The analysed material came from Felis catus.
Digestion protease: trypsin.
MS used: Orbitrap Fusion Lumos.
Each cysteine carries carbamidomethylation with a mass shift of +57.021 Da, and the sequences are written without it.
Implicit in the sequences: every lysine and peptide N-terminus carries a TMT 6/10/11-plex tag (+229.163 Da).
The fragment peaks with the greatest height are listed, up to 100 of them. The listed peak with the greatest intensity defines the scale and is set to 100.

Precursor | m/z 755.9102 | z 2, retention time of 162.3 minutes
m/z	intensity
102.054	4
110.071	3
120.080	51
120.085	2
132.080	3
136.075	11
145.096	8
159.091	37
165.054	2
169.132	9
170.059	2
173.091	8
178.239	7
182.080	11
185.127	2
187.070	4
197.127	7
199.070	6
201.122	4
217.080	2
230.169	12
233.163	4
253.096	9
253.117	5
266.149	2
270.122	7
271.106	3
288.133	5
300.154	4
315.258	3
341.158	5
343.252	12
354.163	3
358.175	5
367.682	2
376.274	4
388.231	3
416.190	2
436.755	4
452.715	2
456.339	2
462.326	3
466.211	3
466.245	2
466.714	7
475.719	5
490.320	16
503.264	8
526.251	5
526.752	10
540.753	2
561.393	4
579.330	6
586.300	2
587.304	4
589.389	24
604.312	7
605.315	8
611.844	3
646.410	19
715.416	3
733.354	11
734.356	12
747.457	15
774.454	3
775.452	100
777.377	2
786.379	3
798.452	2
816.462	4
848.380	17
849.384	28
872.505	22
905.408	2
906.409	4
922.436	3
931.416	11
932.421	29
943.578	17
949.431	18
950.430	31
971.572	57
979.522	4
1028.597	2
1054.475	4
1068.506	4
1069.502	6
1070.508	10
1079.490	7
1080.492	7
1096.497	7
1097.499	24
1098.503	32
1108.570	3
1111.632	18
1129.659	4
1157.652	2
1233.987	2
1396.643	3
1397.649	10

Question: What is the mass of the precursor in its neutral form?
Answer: Taking the proton mass 1.00728 off the m/z and then multiplying by 2 gives 1509.806 Da.

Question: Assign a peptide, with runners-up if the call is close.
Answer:
- LFVGEPVWTAY, confident

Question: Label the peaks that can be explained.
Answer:
m/z 775.45: b5
m/z 971.57: b7
m/z 120.08: Imm-F
m/z 159.09: Imm-W
m/z 589.39: b3
m/z 872.51: b6
m/z 646.41: b4
m/z 943.58: a7
m/z 490.32: b2
m/z 747.46: a5
m/z 343.25: b1
m/z 230.17: whole tag
m/z 136.08: Imm-Y
m/z 182.08: y1
m/z 253.12: y2
m/z 1129.66: a8
m/z 102.05: Imm-E
m/z 561.39: a3
m/z 315.26: a1
m/z 462.33: a2
m/z 354.16: y3
m/z 1157.65: b8

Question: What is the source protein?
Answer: Acireductone dioxygenase (ADI1, A0ABI7VQ91), residues 148 to 158.

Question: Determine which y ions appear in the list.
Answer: y1, y2 and y3.